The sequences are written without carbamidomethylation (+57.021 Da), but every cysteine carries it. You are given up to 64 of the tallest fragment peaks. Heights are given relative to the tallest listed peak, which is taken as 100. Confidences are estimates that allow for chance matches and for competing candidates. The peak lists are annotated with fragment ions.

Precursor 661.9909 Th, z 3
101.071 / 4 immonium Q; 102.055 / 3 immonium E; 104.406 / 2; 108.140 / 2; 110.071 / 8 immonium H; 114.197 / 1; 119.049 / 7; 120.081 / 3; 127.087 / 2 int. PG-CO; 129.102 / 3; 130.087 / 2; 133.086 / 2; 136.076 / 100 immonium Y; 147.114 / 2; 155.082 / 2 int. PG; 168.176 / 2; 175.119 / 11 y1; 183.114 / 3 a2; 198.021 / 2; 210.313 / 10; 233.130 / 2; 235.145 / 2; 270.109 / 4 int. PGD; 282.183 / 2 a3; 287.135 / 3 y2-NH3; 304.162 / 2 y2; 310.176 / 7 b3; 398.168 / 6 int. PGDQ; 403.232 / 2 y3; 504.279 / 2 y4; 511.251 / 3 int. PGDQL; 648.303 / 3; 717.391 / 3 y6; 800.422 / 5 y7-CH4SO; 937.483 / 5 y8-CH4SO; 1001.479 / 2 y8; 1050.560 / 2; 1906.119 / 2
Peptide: [Gln->pyro-Glu]-QVVYPGDQLHM[Oxidation]NVTVER
How sure: fairly high, 90%
Elemental formula: C86H134N24O28S; Precursor mass error: -0.6 ppm; Matched intensity: 79%; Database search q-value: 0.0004; Protein: 3-hydroxyacyl-[acyl-carrier-protein] dehydratase FabZ (fabZ, Q0KA27); Location: 101-117; Observed mass: 1982.951 Da

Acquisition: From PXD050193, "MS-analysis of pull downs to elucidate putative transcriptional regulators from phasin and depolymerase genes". The origin of the sample is Cupriavidus necator H16. Conditions of this sample: strain: Re2058/pCB113 (derived from H16); material: promoter pull-down eluate from crude protein extract; medium: mineral salts medium with canola oil and urea; treatment: promoter DNA pull-down. The sample was digested using trypsin. Instrument | Q Exactive HF. Note that fragments of known charge are reported as if singly charged.